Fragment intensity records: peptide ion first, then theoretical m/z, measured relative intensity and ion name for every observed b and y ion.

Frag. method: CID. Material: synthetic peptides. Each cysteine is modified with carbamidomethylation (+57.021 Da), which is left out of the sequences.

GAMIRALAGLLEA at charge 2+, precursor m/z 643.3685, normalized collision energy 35
219.098 4 y2
332.182 11 y3
373.190 1 b4
445.266 3 y4
457.277 3 y9^2+
477.781 6 b10^2+
502.287 17 y5
513.819 3 y10^2+
529.292 7 b5
534.323 19 b11^2+
573.324 14 y6
579.339 12 y11^2+
598.845 100 b12^2+
600.329 14 b6
614.858 31 y12^2+
686.408 2 y7
713.413 18 b7
757.445 9 y8
784.450 34 b8
841.471 6 b9
913.547 2 y9
954.555 37 b10
1026.631 4 y10
1067.639 24 b11

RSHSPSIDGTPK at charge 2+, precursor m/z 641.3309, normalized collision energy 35
244.140 30 b2
326.662 1 b6^2+
345.213 2 y3
381.199 4 b3
383.204 1 b7^2+
402.235 21 y4
440.717 3 b8^2+
468.231 11 b4
469.228 4 b9^2+
517.262 7 y5
519.752 4 b10^2+
568.278 3 b11^2+
630.346 2 y6
652.316 1 b6
765.400 8 b7
814.430 8 y8
880.427 100 b8
901.463 3 y9
937.449 3 b9
1038.496 49 b10
1125.553 3 y11

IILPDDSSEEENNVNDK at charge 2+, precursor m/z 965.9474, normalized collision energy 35
340.259 2 b3
376.183 3 y3
475.251 2 y4
589.294 2 y5
632.768 3 y11^2+
667.366 2 b6
703.337 3 y6
754.398 1 b7
796.321 100 y14^2+
832.380 3 y7
841.430 1 b8
852.863 66 y15^2+
909.405 1 y16^2+
1090.465 2 y9
1099.515 1 b10
1177.497 3 y10
1228.558 2 b11
1264.529 4 y11
1379.556 2 y12
1555.712 3 b14
1591.635 16 y14
1704.719 1 y15

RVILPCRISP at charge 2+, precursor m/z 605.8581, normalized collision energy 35
203.103 11 y2
290.202 5 b5^2+
369.261 8 b3
370.218 6 b6^2+
448.268 100 b7^2+
472.288 11 y4
478.273 3 y8^2+
482.345 60 b4
504.810 26 b8^2+
527.807 18 y9^2+
548.326 92 b9^2+
579.398 16 b5
729.371 29 y6
739.428 11 b6
842.455 11 y7
895.529 5 b7
955.539 21 y8
1054.608 44 y9

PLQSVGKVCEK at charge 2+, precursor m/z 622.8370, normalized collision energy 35
211.144 10 b2
276.155 4 y2
339.203 39 b3
410.223 1 y7^2+
426.235 10 b4
436.186 21 y3
453.739 2 y8^2+
517.769 44 y9^2+
525.303 8 b5
535.254 22 y4
549.784 4 b10^2+
574.311 45 y10^2+
582.325 5 b6
663.349 10 y5
710.420 8 b7
720.371 100 y6
809.488 12 b8
819.439 28 y7
906.471 68 y8
969.519 8 b9
1034.530 24 y9
1098.561 13 b10
1147.614 4 y10

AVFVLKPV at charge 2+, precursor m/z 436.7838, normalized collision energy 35
171.113 25 b2
215.139 99 y2
228.663 1 y4^2+
318.181 17 b3
343.234 23 y3
351.731 67 y6^2+
378.244 55 b7^2+
401.265 3 y7^2+
417.250 27 b4
456.318 33 y4
530.334 55 b5
555.386 22 y5
658.429 100 b6
702.455 98 y6
755.481 51 b7
801.523 1 y7

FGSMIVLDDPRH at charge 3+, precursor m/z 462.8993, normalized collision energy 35
156.077 10 y1
205.097 98 b2
262.632 14 y4^2+
292.129 13 b3
312.178 3 y2
320.146 10 y5^2+
376.688 26 y6^2+
409.231 56 y3
423.170 6 b4
426.222 33 y7^2+
482.764 53 y8^2+
524.258 16 y4
536.254 18 b5
548.284 41 y9^2+
591.800 100 y10^2+
616.311 10 b11^2+
620.311 89 y11^2+
635.322 22 b6
639.284 37 y5
748.406 2 b7
752.369 31 y6
851.437 10 y7
863.433 4 b8
978.460 7 b9

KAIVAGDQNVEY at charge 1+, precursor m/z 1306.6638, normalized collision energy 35
412.292 3 b4
483.329 8 b5
524.235 2 y4
540.350 7 b6
652.294 2 y5
655.377 43 b7
767.321 2 y6
783.436 15 b8
824.342 2 y7
895.379 10 y8
897.479 22 b9
994.448 7 y9
996.547 85 b10
1107.532 14 y10
1125.590 100 b11
1178.569 4 y11

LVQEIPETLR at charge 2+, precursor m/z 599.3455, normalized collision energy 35
213.160 3 b2
308.177 7 y5^2+
341.218 6 b3
389.251 2 y3
470.261 15 b4
493.269 53 y8^2+
518.293 2 y4
542.803 3 y9^2+
583.345 45 b5
615.346 100 y5
728.430 14 y6
857.473 19 y7
985.531 11 y8